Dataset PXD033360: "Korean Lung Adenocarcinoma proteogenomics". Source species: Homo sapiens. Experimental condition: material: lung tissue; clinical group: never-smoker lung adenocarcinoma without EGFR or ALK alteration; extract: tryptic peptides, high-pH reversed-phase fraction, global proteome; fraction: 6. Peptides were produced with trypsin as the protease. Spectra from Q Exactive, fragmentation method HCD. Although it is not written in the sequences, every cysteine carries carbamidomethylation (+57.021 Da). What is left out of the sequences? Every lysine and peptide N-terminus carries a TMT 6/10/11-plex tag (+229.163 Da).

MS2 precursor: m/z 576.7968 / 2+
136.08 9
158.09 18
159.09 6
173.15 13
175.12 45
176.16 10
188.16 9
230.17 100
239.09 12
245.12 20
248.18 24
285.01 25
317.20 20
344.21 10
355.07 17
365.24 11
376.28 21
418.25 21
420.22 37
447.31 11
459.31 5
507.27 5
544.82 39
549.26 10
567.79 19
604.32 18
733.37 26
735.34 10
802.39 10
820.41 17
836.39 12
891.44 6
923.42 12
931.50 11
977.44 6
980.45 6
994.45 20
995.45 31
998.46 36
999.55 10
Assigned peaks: 175.12 y1, 420.22 y4, 549.26 y5, 735.34 y6, 836.39 y7, 317.20 b1, 418.25 b2, 604.32 b3, 733.37 b4, 820.41 b5, 891.44 b6, 158.09 y1-17, 245.12 y2-17, 802.39 b5-18, 567.79 precursor-18(2+), 159.09 Imm-W, 230.17 whole tag
Proposed peptides:
  STWESASR, probability 0.99
Chemical formula: C46[13C]4H78N13[15N]O17; Monoisotopic mass: 1151.5774 Da; Intensity explained: 53%; Bond coverage: 7 of 7; From protein: WD repeat- and FYVE domain-containing protein 4 (WDFY4, Q6ZS81); Observed mass: 1151.579 Da; Order not fixed by the main ion series: none